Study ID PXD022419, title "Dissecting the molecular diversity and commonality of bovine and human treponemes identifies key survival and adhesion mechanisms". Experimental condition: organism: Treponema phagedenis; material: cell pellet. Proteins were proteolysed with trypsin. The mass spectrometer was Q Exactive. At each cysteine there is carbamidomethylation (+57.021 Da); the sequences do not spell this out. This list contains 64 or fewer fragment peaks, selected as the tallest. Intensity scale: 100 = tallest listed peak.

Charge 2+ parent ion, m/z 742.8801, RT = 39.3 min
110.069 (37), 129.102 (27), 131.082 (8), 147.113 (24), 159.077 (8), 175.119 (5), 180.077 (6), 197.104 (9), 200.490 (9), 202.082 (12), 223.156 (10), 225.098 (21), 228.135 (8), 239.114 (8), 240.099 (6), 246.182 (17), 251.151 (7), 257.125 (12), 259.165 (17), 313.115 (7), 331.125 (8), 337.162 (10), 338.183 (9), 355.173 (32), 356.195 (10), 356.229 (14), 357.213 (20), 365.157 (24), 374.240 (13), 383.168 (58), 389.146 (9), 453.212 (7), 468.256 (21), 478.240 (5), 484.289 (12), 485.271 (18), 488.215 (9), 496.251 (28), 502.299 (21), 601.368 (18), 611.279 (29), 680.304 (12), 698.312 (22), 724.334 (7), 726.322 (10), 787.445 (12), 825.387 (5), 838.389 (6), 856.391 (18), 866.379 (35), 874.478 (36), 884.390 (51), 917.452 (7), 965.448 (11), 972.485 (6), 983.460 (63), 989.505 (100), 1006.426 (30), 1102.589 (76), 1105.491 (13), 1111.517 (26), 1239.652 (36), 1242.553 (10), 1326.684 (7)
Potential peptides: {"SASHIDSWVQQVK": 0.99}
Molecular formula: C65H101N19O21
Theoretical neutral mass: 1483.7419 Da
Mass error: +2.5 ppm
Bonds covered: 11 of 12
From protein: Flavodoxin (FUT82_06030, A0A0B7GVF8)
Observed mass: 1483.746 Da
Order not shown by the fragments: S1-A2
Ions assigned: 110.07 -> immonium H, 129.10 -> y1-H2O, 131.08 -> a2, 147.11 -> y1, 159.08 -> b2, 197.10 -> int(SH-CO), 223.16 -> int(HI-CO), 225.10 -> int(SH), 228.14 -> int(VQ), 246.18 -> y2, 251.15 -> int(HI), 257.13 -> int(QQ), 338.18 -> int(SHI), 355.17 -> a4, 356.20 -> int(VQQ), 356.23 -> y3-H2O, 357.21 -> y3-NH3, 365.16 -> b4-H2O, 374.24 -> y3, 383.17 -> b4, 389.15 -> int(DSW), 453.21 -> int(SHID), 468.26 -> a5, 478.24 -> b5-H2O, 484.29 -> y4-H2O, 485.27 -> y4-NH3, 488.22 -> int(DSWV), 496.25 -> b5, 502.30 -> y4, 601.37 -> y5, 611.28 -> b6, 680.30 -> b7-H2O, 698.31 -> b7, 787.45 -> y6, 856.39 -> a8, 866.38 -> b8-H2O, 874.48 -> y7, 884.39 -> b8, 965.45 -> b9-H2O, 972.49 -> y8-NH3, 983.46 -> b9, 989.51 -> y8, 1102.59 -> y9, 1111.52 -> b10, 1239.65 -> y10, 1326.68 -> y11